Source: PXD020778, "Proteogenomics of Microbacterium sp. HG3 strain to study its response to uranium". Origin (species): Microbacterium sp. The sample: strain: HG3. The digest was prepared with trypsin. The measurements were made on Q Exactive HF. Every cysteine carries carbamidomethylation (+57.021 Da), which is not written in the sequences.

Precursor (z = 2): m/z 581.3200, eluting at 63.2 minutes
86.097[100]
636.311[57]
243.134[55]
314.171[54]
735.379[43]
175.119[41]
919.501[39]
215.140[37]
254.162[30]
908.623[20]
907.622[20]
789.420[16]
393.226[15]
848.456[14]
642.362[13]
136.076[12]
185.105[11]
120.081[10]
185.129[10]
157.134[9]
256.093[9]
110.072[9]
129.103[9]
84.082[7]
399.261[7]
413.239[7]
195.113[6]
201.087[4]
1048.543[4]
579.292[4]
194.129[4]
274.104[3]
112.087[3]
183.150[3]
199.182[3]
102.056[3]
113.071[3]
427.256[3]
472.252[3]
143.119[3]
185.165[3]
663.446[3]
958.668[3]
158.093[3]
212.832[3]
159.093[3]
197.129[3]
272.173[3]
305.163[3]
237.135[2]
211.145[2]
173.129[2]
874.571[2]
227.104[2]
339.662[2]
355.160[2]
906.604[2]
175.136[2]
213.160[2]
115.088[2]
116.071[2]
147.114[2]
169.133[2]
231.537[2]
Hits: {"IEALVGADAFR": "99%"}
Modified residues: none
Chemical formula: C52H84N14O16
Intensity explained: 68%
Cleavages seen: 8 of 10
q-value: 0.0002
From protein: Alanine--tRNA ligase (alaS, A0AAD3X4U3)
Position in protein: 703-713
Order not fixed by the main ion series: A7-D8, A9-F10
Fragment ions: 175.119 = y1, 393.226 = y3, 579.292 = y5, 636.311 = y6, 735.379 = y7, 919.501 = y9, 1048.543 = y10, 243.134 = b2, 314.171 = b3, 427.256 = b4, 158.093 = y1-NH3, 305.163 = y2-NH3, 215.140 = a2, 399.261 = a4, 157.134 = int(AL-CO), 185.129 = int(AL), 185.165 = int(LV-CO), 201.087 = int(EA), 213.160 = int(LV), 413.239 = int(EALV), 86.097 = immonium L/I, 102.056 = immonium E, 112.087 = immonium R-NH3, 120.081 = immonium F